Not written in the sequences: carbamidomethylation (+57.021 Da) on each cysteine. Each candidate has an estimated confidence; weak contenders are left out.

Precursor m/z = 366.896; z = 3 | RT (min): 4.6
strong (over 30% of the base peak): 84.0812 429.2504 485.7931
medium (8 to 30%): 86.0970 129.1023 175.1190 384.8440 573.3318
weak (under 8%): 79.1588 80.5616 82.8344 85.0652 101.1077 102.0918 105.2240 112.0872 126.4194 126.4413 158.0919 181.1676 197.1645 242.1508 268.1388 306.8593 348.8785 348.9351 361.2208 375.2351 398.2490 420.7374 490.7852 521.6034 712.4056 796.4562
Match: KLQRPTSLR - very strong, 99%
Formula: C47H87N17O13
Intensity explained: 79%
Bonds covered: 5 of 8
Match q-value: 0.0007
From protein: UDENN domain-containing protein (SMACR_09128, A0A8S8ZGG5)
Protein positions: 252-260
Organism: Sordaria macrospora
Fragment matches: 84.0812 -> K-17 immonium; 86.0970 -> L/I immonium; 101.1077 -> a1; 112.0872 -> R-17 immonium; 158.0919 -> y1-17; 175.1190 -> y1; 242.1508 -> int. LQ; 361.2208 -> prec-17^3; 375.2351 -> y3; 398.2490 -> int. LQR; 420.7374 -> y7-17^2; 429.2504 -> y7^2; 485.7931 -> y8^2; 573.3318 -> y5; 712.4056 -> y6-17

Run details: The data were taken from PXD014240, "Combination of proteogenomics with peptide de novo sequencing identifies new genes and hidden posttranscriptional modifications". Taxon: Sordaria macrospora. Sample conditions: strain: R19027 (wild type); genotype: wild type; genome: PRJNA391581; material: mycelium; time: 7 days; medium: BMM liquid medium; method: trypsin digestion, pH 8. enzyme=trypsin.